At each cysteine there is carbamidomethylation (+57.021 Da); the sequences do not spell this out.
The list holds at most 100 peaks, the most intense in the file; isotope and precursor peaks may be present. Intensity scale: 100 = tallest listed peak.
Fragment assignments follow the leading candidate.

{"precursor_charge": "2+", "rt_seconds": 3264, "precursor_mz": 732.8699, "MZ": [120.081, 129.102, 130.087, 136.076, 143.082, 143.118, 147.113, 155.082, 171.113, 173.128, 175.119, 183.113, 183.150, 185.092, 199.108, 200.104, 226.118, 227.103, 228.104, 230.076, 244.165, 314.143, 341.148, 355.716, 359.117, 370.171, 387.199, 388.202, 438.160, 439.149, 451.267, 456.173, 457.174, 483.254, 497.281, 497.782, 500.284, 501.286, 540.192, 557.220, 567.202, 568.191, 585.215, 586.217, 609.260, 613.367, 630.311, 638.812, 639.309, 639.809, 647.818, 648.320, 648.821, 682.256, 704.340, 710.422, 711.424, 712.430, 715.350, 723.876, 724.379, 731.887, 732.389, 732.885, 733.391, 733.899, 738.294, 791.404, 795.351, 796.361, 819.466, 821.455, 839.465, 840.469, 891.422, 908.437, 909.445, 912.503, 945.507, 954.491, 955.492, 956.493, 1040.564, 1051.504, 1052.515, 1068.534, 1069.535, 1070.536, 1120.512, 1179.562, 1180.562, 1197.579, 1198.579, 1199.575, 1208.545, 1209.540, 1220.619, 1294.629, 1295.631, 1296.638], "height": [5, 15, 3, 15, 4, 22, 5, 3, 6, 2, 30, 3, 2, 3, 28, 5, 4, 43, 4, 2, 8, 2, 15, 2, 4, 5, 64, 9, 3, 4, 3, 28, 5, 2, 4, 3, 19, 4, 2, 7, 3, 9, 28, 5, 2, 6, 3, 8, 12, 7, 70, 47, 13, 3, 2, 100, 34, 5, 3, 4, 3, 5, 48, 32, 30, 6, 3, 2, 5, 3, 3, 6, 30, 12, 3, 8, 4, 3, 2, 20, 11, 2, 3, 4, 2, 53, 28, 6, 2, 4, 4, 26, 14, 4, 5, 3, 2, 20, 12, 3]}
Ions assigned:
175.119  y1 +R
387.199  y3 +PD
500.284  y4 +L
613.367  y5 +I
710.422  y6 +P
355.716  y6++
839.465  y7 +E
954.491  y8 +D
1068.534  y9 +N
1197.579  y10 +E
1294.629  y11 +P
647.818  y11++
171.113  b2 +GL
370.171  y3-NH3
483.254  y4-NH3
821.455  y7-H2O
1051.504  y9-NH3
1179.562  y10-H2O
638.812  y11-H2O++
639.309  y11-NH3++
738.294  b7-NH3
143.118  a2
199.108  internal PE-CO
227.103  internal PE
230.076  internal ND
341.148  internal PEN
456.173  internal PEND
585.215  internal PENDE
228.104  internal PE isotope
388.202  y3 isotope
457.174  internal PEND isotope
501.286  y4 isotope
586.217  internal PENDE isotope
639.809  y11-NH3++ isotope
648.320  y11++ isotope
648.821  y11++ 2nd isotope
711.424  y6 isotope
712.430  y6 2nd isotope
840.469  y7 isotope
955.492  y8 isotope
956.493  y8 2nd isotope
1052.515  y9-NH3 isotope
1069.535  y9 isotope
1070.536  y9 2nd isotope
1180.562  y10-H2O isotope
1198.579  y10 isotope
1199.575  y10 2nd isotope
1295.631  y11 isotope
1296.638  y11 2nd isotope
Peptide matches:
- GLPENDEPILPDR	99%
Modified residues: none
Elemental formula: C63H101N17O23
Calculated mass: 1463.7256 Da
Error: -0.3 ppm
Explained intensity: 74%
Cleavages seen: 10 of 12
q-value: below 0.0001
Protein: Sushi domain-containing protein (A0A8C4NNZ1)
Neutral mass: 1463.725 Da

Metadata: The sample material stems from Dicentrarchus labrax. Sample details: material: blood serum. Proteolytic enzyme: trypsin. Spectra from Orbitrap Exploris 480.